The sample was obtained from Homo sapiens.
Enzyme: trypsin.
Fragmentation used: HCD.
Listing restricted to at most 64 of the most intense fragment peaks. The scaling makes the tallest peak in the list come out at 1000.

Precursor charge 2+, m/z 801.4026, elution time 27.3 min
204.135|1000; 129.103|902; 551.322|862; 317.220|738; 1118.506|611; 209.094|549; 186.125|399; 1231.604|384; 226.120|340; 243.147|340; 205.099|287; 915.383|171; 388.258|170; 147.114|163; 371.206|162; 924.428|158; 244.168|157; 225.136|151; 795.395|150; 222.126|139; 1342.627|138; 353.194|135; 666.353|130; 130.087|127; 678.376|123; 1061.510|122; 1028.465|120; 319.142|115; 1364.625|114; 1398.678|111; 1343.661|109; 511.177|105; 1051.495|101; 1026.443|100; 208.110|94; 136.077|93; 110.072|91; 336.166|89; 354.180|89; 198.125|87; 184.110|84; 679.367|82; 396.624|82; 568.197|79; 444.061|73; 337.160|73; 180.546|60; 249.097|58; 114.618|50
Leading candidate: NKQLGHEEDYALGK
Est. probability: 99%
Modified residues: none; Theoretical neutral mass: 1600.7845 Da; Precursor error: +3.8 ppm; Matched intensity: 73%; Bond coverage: 12 of 13; Precursor neutral mass: 1600.791 Da
Peaks accounted for:
* 147.11 = y1
* 204.14 = y2
* 317.22 = y3
* 388.26 = y4
* 551.32 = y5
* 666.35 = y6
* 795.40 = y7
* 924.43 = y8
* 1061.51 = y9
* 1118.51 = y10
* 1231.60 = y11
* 243.15 = b2
* 371.21 = b3
* 678.38 = b6
* 1051.50 = b9
* 1398.68 = b12
* 129.10 = y1-H2O
* 130.09 = y1-NH3
* 186.13 = y2-H2O
* 1342.63 = y12-NH3
* 225.14 = b2-H2O
* 226.12 = b2-NH3
* 353.19 = b3-H2O
* 354.18 = b3-NH3
* 110.07 = imm. H
* 136.08 = imm. Y